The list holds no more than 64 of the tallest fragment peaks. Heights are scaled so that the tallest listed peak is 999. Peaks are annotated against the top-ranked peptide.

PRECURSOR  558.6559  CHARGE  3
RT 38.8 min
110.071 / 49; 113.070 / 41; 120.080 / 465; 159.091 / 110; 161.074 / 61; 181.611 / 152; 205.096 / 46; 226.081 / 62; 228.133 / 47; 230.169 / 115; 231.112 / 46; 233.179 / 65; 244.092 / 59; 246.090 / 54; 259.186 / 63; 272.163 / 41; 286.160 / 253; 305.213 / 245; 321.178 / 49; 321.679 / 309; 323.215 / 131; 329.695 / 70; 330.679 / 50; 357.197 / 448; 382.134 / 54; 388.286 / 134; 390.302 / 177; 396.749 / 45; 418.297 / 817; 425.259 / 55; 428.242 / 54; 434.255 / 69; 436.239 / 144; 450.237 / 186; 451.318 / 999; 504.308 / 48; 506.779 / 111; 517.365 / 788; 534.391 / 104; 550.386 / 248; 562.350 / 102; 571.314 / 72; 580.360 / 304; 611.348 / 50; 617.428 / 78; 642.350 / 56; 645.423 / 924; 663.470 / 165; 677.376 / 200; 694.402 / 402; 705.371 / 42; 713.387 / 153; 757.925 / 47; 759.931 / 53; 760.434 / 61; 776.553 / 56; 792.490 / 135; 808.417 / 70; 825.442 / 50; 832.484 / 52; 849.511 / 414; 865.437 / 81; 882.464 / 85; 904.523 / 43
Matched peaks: y1 +K[TMTpro] 451.32, y2 +E 580.36, y3 +N 694.40, y4 +M 825.44, y5 +G 882.46, b1 +[TMTpro]-I 418.30, b2 +V 517.37, b3 +Q 645.42, b4 +F 792.49, b5 +G 849.51, y2-H2O 562.35, y3-NH3 677.38, y4-NH3 808.42, y5-NH3 865.44, b5-NH3 832.48, a1 390.30, a3 617.43, internal FG 205.10, internal NE-H2O 226.08, internal VQ 228.13, internal NE 244.09, internal MN 246.09, Imm-F 120.08, whole tag 305.21
Likeliest peptide: [TMTpro]-IVQFGMNEK[TMTpro] - almost certain
Modifications: a TMTpro tag on the N-terminus and a TMTpro tag on K9
Molecular formula: C63[13C]14H126N14[15N]4O20S
Calculated mass: 1672.9468 Da
Precursor error: -0.5 ppm
Protein match: Mitochondrial inner membrane m-AAA protease component AFG3L2 (AFG3L2, Q9Y4W6)
Species: Homo sapiens
Observed mass: 1672.946 Da
Residues the ladder does not order: none

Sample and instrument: This one is from Homo sapiens. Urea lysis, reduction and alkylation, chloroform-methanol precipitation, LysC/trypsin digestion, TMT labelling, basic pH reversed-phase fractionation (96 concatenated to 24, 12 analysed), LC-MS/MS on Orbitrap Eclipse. Recorded for this sample: material: Merkel cell carcinoma cells. Cleavage enzyme: trypsin. Precursors were fragmented using HCD; instrument: Orbitrap Eclipse.